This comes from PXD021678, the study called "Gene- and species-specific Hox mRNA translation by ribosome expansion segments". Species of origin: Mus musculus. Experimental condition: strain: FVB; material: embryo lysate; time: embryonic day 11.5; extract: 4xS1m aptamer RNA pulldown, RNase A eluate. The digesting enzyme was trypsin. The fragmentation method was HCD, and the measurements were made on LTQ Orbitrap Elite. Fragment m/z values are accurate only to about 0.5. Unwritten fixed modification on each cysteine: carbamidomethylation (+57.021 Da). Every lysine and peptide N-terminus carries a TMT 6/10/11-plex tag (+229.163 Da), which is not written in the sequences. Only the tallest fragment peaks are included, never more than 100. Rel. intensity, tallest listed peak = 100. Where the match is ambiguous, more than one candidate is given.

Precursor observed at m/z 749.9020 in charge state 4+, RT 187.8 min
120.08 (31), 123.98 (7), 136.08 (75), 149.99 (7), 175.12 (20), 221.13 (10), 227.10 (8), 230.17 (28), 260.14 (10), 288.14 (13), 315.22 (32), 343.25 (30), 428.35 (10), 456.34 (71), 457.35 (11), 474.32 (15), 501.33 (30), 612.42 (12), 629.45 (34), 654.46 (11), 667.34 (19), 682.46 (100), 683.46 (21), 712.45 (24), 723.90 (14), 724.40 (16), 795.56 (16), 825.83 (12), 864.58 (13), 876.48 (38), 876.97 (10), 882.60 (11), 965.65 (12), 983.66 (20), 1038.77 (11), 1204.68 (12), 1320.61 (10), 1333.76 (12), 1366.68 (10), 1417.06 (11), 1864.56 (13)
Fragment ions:
120.08 → imm. F
136.08 → imm. Y
175.12 → y(1)
315.22 → a(1) or y(3)(2+)
343.25 → b(1)
428.35 → a(2)
456.34 → b(2)
457.35 → b(2) isotope
612.42 → y(3)-NH3
629.45 → y(3)
654.46 → a(4)
667.34 → y(9)(2+)
682.46 → b(4)
683.46 → b(4) isotope
723.90 → y(10)(2+)
795.56 → b(5)
864.58 → b(6)-H2O
876.48 → y(13)(2+)
882.60 → b(6)
965.65 → b(7)-H2O
983.66 → b(7)
1204.68 → y(8)
1333.76 → y(9)
Assignment: IIPEISTYVGTFLEGCQDDPKR
Match probability: 0.99
Elemental formula: C128[13C]8H216N30[15N]2O41S
Theoretical neutral mass: 2995.5731 Da
Precursor mass error: +1.9 ppm
Intensity explained: 72%
Cleavages seen: 12 of 21
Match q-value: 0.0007
Taxon: Mus musculus